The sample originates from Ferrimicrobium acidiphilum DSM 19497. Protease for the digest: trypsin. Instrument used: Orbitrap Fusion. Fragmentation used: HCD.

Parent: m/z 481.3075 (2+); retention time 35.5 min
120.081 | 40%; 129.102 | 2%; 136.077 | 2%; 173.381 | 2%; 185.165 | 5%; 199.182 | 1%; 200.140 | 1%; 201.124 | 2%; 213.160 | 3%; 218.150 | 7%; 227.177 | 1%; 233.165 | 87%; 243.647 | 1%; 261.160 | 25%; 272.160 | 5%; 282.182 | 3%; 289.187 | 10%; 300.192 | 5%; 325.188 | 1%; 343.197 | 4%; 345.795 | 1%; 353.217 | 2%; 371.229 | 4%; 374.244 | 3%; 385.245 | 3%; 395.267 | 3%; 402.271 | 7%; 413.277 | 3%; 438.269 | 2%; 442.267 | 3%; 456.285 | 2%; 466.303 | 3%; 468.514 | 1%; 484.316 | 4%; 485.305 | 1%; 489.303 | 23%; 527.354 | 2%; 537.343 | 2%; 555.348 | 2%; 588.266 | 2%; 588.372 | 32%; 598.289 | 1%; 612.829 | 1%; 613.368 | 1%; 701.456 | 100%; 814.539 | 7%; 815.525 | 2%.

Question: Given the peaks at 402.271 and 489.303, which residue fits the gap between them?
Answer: It works out to 87.032, which fits serine (S) (residue mass 87.032).

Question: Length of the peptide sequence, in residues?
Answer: It has 9 residues.

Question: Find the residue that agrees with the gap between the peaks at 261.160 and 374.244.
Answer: Delta = 113.084; match: leucine or isoleucine (L/I) (residue mass 113.084).

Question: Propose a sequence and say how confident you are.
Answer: FILVSLAAK
Confidence in the match: 0.99
Other possibilities: none in contention

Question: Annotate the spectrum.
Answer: 120.081 [immonium F]; 129.102 [y1-H2O]; 185.165 [int LV-CO]; 199.182 [int IL-CO]; 200.140 [y2-H2O]; 201.124 [y2-NH3]; 213.160 [int LV]; 218.150 [y2]; 227.177 [int IL]; 233.165 [a2]; 261.160 [b2]; 272.160 [y3-NH3]; 282.182 [int LVS-H2O]; 289.187 [y3]; 300.192 [int LVS]; 343.197 [int SLAA]; 371.229 [int VSLA]; 374.244 [b3]; 385.245 [y4-NH3]; 402.271 [y4]; 413.277 [int ILVS]; 489.303 [y5]; 588.372 [y6]; 701.456 [y7]; 814.539 [y8]

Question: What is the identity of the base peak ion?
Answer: The ion y7 accounts for m/z 701.456: the last 7 residues (LVSLAAK), charge 1+.

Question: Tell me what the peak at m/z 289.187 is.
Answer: The ion y3 accounts for m/z 289.187: the last 3 residues (AAK), charge 1+.